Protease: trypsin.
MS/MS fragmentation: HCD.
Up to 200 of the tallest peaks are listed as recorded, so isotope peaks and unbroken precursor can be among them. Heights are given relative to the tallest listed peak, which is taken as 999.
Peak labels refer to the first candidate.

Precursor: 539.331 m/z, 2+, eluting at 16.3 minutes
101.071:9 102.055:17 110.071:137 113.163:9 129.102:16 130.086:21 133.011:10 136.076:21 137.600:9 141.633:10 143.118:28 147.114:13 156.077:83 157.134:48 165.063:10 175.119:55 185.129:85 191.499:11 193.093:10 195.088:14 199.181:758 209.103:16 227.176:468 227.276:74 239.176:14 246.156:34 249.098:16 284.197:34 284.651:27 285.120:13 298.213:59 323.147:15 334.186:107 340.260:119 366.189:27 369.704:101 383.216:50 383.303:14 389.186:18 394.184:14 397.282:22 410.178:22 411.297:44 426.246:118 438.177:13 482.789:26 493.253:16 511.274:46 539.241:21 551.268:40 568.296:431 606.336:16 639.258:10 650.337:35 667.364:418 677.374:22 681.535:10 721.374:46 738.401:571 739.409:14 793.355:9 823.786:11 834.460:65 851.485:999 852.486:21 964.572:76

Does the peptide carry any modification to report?
No.

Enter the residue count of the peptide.
Number of residues: 10.

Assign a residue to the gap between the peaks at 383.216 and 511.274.
The gap equals 128.058 and corresponds to glutamine (Q), which has a residue mass of 128.059.

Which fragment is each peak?
175.119 -> y1, 246.156 -> y2, 383.216 -> y3, 511.274 -> y4, 568.296 -> y5, 284.651 -> y5++, 667.364 -> y6, 334.186 -> y6++, 738.401 -> y7, 369.704 -> y7++, 851.485 -> y8, 426.246 -> y8++, 964.572 -> y9, 482.789 -> y9++, 227.176 -> b2, 340.260 -> b3, 411.297 -> b4, 366.189 -> y3-NH3, 551.268 -> y5-NH3, 650.337 -> y6-NH3, 721.374 -> y7-NH3, 834.460 -> y8-NH3, 199.181 -> a2, 383.303 -> a4, 157.134 -> int LA-CO, 185.129 -> int LA, 209.103 -> int HA, 284.197 -> int LAV, 298.213 -> int ILA, 323.147 -> int GQH, 394.184 -> int GQHA, 397.282 -> int ILAV, 101.071 -> immonium Q, 110.071 -> immonium H, 739.409 -> y7 isotope, 852.486 -> y8 isotope

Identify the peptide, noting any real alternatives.
IILAVGQHAR
Estimated probability: 0.99

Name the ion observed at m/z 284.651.
Identity of m/z 284.651: y5++ - the last 5 residues (GQHAR), charge 2+.

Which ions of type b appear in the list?
b2, b3 and b4.